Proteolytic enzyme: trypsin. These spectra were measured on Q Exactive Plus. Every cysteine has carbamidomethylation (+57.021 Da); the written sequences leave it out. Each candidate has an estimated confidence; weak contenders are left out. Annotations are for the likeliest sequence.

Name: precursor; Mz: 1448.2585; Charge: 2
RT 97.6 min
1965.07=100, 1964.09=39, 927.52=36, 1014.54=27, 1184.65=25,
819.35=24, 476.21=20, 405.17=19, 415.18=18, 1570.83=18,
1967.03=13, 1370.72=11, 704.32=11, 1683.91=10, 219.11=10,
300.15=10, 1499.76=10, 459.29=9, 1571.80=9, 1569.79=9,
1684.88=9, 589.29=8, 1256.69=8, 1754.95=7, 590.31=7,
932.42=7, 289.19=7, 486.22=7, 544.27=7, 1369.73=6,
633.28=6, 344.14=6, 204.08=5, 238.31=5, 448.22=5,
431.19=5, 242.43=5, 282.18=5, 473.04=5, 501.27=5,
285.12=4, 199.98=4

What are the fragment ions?
219.11 b2+, 282.18 PLA internal, 289.19 y3+, 300.15 DAL internal, 405.17 b4+, 415.18 DALD internal, 448.22 a5+, 459.29 y5+, 476.21 b5+, 589.29 b6+, 704.32 b7+, 819.35 b8+, 927.52 y9+, 932.42 b9+, 1014.54 y10+, 1184.65 y12+, 1369.73 y14+, 1569.79 y16+, 1964.09 y20+

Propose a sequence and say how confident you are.
AFADALDDIPLALAENAGLSPIEEVAAAK
Probability correct: 99%
Lower-ranked matches: none close

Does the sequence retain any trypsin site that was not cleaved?
Zero.

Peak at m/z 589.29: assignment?
The ion at m/z 589.29 is b6+, corresponding to the first 6 residues (AFADAL), charge 1+.